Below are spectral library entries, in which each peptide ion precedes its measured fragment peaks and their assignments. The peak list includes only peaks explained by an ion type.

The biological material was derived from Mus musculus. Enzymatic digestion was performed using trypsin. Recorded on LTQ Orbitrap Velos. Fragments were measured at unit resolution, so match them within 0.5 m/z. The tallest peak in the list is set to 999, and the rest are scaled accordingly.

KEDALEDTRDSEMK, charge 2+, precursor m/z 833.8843
(278.02, 73) <y2>|(345.12, 65) <a3>|(389.14, 856) <y3-H2O>|(494.09, 195) <y4>|(557.22, 73) <b5>
(686.24, 137) <b6>|(695.33, 230) <b12(2+)>|(705.31, 241) <y12(2+)>|(760.81, 547) <b13(2+) or y13-H2O(2+)>|(769.84, 999) <y13(2+)>
(801.20, 397) <b7>|(802.23, 123) <b7 iso1>|(824.83, 353) <parent-H2O(2+)>|(866.22, 438) <y7>|(867.18, 135) <y7 iso1>
(981.30, 127) <y8>|(982.32, 64) <y8 iso1>|(1173.33, 214) <b10>|(1174.34, 135) <b10 iso1>
Posterior probability: 99%

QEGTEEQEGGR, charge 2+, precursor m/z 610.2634
(416.14, 137) <b4>|(417.21, 28) <b4 iso1>|(545.17, 999) <b5>|(601.29, 361) <parent-H2O(2+)>|(675.07, 955) <y6>
(676.06, 282) <y6 iso1>|(804.15, 125) <y7>|(805.18, 45) <y7 iso1>|(1045.15, 119) <b10>|(1046.25, 62) <b10 iso1>
(1073.31, 21) <y10-H2O>
Posterior probability: 85%